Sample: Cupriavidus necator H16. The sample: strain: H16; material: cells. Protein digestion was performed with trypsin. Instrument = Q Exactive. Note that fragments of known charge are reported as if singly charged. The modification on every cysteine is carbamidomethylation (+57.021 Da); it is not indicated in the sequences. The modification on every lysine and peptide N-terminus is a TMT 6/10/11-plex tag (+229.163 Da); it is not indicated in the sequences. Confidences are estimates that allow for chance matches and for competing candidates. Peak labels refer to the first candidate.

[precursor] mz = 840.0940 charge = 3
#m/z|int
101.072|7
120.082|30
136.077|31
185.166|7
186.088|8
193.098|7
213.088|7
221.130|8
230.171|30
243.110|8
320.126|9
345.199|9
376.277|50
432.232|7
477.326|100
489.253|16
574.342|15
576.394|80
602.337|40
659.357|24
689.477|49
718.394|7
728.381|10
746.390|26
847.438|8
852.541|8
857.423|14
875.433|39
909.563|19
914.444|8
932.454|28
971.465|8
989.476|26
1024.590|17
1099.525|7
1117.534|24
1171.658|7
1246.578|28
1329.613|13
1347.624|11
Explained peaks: 376.28: y1, 477.33: y2, 576.39: y3, 689.48: y4, 852.54: y5, 909.56: y6, 1024.59: y7, 1171.66: y8, 345.20: b1, 432.23: b2, 489.25: b3, 602.34: b4, 659.36: b5, 746.39: b6, 875.43: b7, 932.45: b8, 989.48: b9, 1117.53: b10, 1246.58: b11, 1347.62: b12, 728.38: b6-H2O, 857.42: b7-H2O, 914.44: b8-H2O, 971.47: b9-H2O, 1099.53: b10-H2O, 1329.61: b12-H2O, 574.34: a4, 718.39: a6, 847.44: a7, 186.09: GQ internal, 243.11: GGQ internal, 320.13: FDG internal, 101.07: immonium Q, 120.08: immonium F, 136.08: immonium Y, 230.17: whole tag
Peptide: DSGIGSEGGQETFDGYLVTK (confidence 99%)
Mods: only the fixed ones | Molecular formula: C104[13C]8H174N24[15N]2O39 | Monoisotopic mass: 2517.2641 Da | Cleavages seen: 19 of 19 | Taxon: Cupriavidus necator | Residues the ladder does not order: none